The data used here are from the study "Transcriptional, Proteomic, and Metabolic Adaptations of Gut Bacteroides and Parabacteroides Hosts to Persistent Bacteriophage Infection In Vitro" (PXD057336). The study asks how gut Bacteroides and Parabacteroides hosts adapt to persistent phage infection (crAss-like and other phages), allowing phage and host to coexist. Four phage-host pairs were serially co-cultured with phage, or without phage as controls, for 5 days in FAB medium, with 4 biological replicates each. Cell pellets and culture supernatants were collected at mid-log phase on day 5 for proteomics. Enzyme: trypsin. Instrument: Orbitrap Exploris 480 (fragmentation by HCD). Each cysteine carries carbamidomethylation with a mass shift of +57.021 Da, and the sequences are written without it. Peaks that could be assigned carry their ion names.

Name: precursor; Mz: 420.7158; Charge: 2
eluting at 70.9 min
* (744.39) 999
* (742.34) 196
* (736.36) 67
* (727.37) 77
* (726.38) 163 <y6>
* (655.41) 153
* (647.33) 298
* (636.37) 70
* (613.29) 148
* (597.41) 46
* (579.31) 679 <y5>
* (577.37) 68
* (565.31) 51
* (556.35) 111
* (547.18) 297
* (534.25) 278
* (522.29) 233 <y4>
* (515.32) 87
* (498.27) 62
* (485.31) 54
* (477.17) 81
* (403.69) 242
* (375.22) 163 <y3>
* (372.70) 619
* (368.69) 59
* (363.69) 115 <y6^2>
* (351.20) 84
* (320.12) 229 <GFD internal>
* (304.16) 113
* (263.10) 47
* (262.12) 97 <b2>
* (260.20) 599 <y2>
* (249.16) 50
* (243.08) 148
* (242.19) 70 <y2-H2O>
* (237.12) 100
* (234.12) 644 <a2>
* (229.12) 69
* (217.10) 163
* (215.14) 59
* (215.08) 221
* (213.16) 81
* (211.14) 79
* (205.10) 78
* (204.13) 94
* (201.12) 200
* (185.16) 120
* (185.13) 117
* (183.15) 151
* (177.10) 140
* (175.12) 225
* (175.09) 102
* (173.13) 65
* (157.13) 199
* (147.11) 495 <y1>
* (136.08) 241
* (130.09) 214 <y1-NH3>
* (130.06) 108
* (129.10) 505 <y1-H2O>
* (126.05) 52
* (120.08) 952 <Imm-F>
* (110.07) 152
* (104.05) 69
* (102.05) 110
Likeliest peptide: NFGFDLK
Conf.: almost certain
Alternative assignments: none found
PTMs: none
Precursor mass error: -0.8 ppm
Source protein: Bifunctional purine biosynthesis protein PurH (purH, A0A415A727)
Residues: 441-447
Taxon: Bacteroides intestinalis
Neutral mass: 839.417 Da
Stretches of unproven order: none